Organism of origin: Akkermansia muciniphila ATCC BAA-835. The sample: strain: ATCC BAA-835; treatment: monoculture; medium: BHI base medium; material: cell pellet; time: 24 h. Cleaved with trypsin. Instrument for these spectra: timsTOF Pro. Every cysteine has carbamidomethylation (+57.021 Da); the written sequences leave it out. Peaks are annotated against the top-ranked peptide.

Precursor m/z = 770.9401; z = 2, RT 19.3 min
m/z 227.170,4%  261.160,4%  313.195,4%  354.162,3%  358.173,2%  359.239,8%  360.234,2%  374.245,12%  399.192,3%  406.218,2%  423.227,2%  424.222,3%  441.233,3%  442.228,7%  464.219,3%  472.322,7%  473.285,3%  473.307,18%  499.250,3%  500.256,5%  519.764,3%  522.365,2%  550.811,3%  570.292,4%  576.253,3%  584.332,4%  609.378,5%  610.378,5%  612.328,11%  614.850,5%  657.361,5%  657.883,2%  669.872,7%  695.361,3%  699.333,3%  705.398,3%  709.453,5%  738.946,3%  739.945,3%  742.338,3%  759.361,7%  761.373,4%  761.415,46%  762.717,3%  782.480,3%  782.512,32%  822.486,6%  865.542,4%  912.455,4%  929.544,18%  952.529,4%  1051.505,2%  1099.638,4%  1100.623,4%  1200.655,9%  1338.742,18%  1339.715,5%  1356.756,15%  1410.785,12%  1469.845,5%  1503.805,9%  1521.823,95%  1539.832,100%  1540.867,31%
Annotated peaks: {"782.512": "y7", "1540.867": "precursor", "473.307": "y4", "1338.742": "y12-H2O", "929.544": "y8", "1356.756": "y12", "374.245": "y3", "612.328": "b6", "669.872": "y12-H2O^2+", "759.361": "b7", "442.228": "b4", "1339.715": "y12-NH3", "1469.845": "y13", "614.850": "y11^2+", "261.160": "y2", "1099.638": "y10", "499.250": "b5", "424.222": "b4-H2O", "742.338": "b7-NH3", "522.365": "internal PIVVI"}
Likeliest peptide: ALQEGLM[+15.9949]PIVVINK (prob. 0.99)
PTMs: oxidation on M7
Molecular formula: C69H121N17O20S
Mass error: -2.5 ppm
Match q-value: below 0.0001
Protein match: Large ribosomal subunit assembly factor BipA (bipA, B2UQ24)
Position in protein: 118-131
Observed mass: 1539.866 Da
Probable second peptide in the scan: EPLTFENVHLAIR, charge 2, m/z 769.92; its peaks: y3 359.239, b4 441.233, y4 472.322, y5 609.378